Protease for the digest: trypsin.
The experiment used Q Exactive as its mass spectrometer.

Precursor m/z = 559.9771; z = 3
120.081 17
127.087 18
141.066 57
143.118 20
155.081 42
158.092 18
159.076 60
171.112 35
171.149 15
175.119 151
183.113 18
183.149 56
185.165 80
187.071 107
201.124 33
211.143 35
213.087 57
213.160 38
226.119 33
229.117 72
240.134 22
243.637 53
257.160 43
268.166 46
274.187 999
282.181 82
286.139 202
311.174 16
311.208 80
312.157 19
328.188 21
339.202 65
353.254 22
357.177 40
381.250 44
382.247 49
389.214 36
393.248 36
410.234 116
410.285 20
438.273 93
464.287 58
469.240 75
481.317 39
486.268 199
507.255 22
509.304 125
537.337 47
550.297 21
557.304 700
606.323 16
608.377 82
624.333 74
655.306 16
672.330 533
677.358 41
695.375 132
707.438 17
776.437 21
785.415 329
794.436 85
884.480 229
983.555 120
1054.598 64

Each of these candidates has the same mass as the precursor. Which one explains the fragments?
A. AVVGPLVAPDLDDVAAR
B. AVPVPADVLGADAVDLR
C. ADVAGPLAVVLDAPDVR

Option C. Matched b and y ion counts: 4 for A, 4 for B and 17 for C.

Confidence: 99%
Peak assignments: y2 274.187; y5 557.304; y6 672.330; y7 785.415; y8 884.480; b3 286.139; y4 486.268; y1 175.119; b8 695.375; y9 983.555; b2 187.071; b9 794.436; int. PLA 282.181; int. VL-CO 185.165; y4-NH3 469.240; b7 624.333; int. LD 229.117; int. AGPL 339.202; y10 1054.598; a2 159.076; int. PD 213.087; int. PL-CO 183.149; y4++ 243.637; int. GPL 268.166; int. PLAV 381.250; y2-NH3 257.160; int. GP 155.081; b8-H2O 677.358; b4 357.177; int. VL 213.160; y3 389.214; int. PL 211.143; int. VA 171.112; int. LD-CO 201.124; int. AGP 226.119; int. VLD 328.188; int. VA-CO 143.118; int. PDV 312.157; int. GP-CO 127.087; y1-NH3 158.092; b7-H2O 606.323; y6-NH3 655.306